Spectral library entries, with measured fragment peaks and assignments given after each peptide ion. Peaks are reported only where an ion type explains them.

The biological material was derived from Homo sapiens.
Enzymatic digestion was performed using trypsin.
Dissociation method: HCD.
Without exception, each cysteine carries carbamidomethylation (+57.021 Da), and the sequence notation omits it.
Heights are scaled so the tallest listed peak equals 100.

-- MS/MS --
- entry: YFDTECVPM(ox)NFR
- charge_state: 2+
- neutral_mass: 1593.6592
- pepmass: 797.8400
m/z,Int. (%),label
120.081,56,Imm-F
136.076,87,Imm-Y
158.093,6,y1-17
175.119,26,y1
217.082,21,internal DT
283.144,84,a2
311.139,9,b2
426.165,9,b3
616.319,64,y5-64
680.318,100,y5
779.386,12,y6
875.415,41,y7-64
939.416,34,y7
1004.462,9,y8-64
1068.455,11,y8
1105.510,13,y9-64
1169.507,9,y9
1220.539,38,y10-64
1284.528,31,y10
Reliability: very strong

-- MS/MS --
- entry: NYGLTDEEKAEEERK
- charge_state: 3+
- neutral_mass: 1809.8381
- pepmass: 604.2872
m/z,Int. (%),label
129.102,34,y1-18
130.086,7,y1-17
136.076,62,Imm-Y
143.118,15,internal GL-28
147.113,11,y1
171.113,9,internal GL
217.082,10,internal TD
240.134,7,internal EK-18
245.078,5,internal DE
250.118,100,a2
254.151,5,internal GLT-18
258.144,6,internal EK
261.087,7,b2-17
272.161,5,internal GLT
278.113,20,b2
303.214,8,y2
335.135,14,b3
346.125,8,internal TDE
432.256,18,y3
475.167,6,internal TDEE
509.761,7,y8^2+
561.297,13,y4
565.277,6,y9-18^2+
565.779,6,y9-18^2+ isotope
574.283,10,y9^2+
631.798,10,y10^2+
673.314,7,y5-17
682.320,36,y11^2+
690.341,21,y5
738.860,12,y12^2+
744.351,5,y6-17
758.366,10,y13-18^2+
761.378,52,y6
767.372,64,y13^2+
889.473,19,y7
1018.514,13,y8
1147.560,12,y9
1262.586,11,y10
1363.629,7,y11
Reliability: very strong

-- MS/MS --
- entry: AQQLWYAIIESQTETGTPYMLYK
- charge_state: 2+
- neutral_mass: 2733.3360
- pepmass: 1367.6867
m/z,Int. (%),label
147.114,10,y1
159.093,8,Imm-W
200.106,20,b2
310.180,19,y2
328.166,54,b3
423.267,13,y3
441.250,23,b4
534.275,14,internal LWYA
554.309,13,y4
627.330,43,b5
790.395,13,b6
814.421,100,y6
861.429,43,b7
974.510,40,b8
1073.523,23,y9
1303.647,15,b11
1518.721,16,y13
1647.788,16,y14
Reliability: very strong

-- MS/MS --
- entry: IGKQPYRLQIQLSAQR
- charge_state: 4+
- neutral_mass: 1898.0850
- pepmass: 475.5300
m/z,Int. (%),label
131.084,3,internal SA-28
159.079,3,internal SA
175.122,14,y1
186.126,11,internal GK
231.130,2,y4^2+
242.154,3,internal LQ
286.155,7,y2-17
299.213,6,b3
303.183,12,y2
314.186,3,internal GKQ
342.700,2,y6-18^2+
362.220,8,b9^3+
374.221,25,y3
427.272,20,b4
444.227,2,y4-17
461.254,100,y4
478.794,6,b8^2+
533.820,5,b9-18^2+
534.309,13,y13^3+
542.825,56,b9^2+
556.325,5,y5-18
574.340,72,y5
599.369,32,b10^2+
654.888,3,b11-17^2+
658.377,12,internal PYRLQ
663.398,20,b11^2+
685.376,16,y6-17
702.401,11,y6
728.425,9,y12-17^2+
736.932,15,y12^2+
771.463,9,internal PYRLQI
792.453,2,y13-17^2+
800.961,6,y13^2+
956.588,3,b8
1084.647,7,b9
Reliability: very strong

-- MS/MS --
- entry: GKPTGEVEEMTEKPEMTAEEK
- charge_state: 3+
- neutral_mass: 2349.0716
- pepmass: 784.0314
m/z,Int. (%),label
129.102,100,y1-18
130.086,5,y1-17
147.113,7,y1
169.097,7,b2-17
171.113,13,internal PT-28
186.124,22,b2
187.072,3,internal GE
199.108,8,internal PT
227.102,4,internal PE
229.119,2,internal EV
238.119,3,internal PTG-18
256.129,5,internal PTG
258.145,12,y2-18
259.093,4,internal EE
266.150,4,b3-17
276.155,15,y2
286.140,3,internal GEV
288.119,6,internal TGE
385.171,18,internal PTGE
387.186,7,y3-18
405.197,5,y3
456.245,3,internal TEKP
467.713,4,y8^2+
476.234,6,y4
484.240,7,internal EKPE
530.227,3,internal PEMTA
577.282,7,y5
613.281,6,internal PTGEVE
659.272,4,internal PEMTAE
708.323,7,y6
722.322,9,y19^3+
776.844,3,y13^2+
837.367,4,y7
841.361,3,y14^2+
841.868,3,y14^2+ isotope
916.411,4,y8-18
934.417,43,y8
975.418,4,y17-17^2+
983.935,9,y17^2+
1034.457,10,y18^2+
1062.514,10,y9
1082.984,15,y19^2+
1191.553,6,y10
1292.604,10,y11
1423.644,6,y12
1552.690,5,y13
1681.724,6,y14
Reliability: very strong